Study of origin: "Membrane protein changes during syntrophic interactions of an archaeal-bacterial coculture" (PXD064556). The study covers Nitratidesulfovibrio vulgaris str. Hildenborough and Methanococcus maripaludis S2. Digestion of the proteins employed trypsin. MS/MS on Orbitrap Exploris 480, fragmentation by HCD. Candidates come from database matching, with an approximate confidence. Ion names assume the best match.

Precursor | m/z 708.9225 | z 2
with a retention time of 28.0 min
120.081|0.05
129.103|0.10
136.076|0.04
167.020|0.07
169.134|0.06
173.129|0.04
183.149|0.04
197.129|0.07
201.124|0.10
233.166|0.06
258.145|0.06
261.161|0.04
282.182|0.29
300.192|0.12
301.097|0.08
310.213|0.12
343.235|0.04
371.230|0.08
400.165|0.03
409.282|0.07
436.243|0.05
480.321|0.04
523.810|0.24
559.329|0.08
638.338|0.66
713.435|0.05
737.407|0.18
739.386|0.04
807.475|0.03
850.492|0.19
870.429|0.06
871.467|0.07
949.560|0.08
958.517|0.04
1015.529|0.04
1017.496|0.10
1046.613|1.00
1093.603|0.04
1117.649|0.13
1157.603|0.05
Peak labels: 169.134 internal-PV-CO, 173.129 a2, 197.129 internal-PV, 201.124 b2, 258.145 internal-SVA, 282.182 b3-H2O, 300.192 b3, 310.213 internal-PVL, 343.235 a4, 371.230 b4, 409.282 internal-PVLV, 523.810 y10^2, 559.329 y11^2, 638.338 y6, 737.407 y7, 850.492 y8, 949.560 y9, 1046.613 y10, 1117.649 y11
Candidate: ISVAPVLVPHTAGR [0.99]
Formula: C64H109N19O17; Intensity explained: 77%; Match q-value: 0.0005; Protein match: Small ribosomal subunit protein uS7 (rps7, Q6LXI3); Residues: 25-38; Species: Methanococcus maripaludis; Measured neutral mass: 1415.830 Da; Specificity: one end was not made by the enzyme; Residues whose order the peaks leave open: I1-S2, P9-R14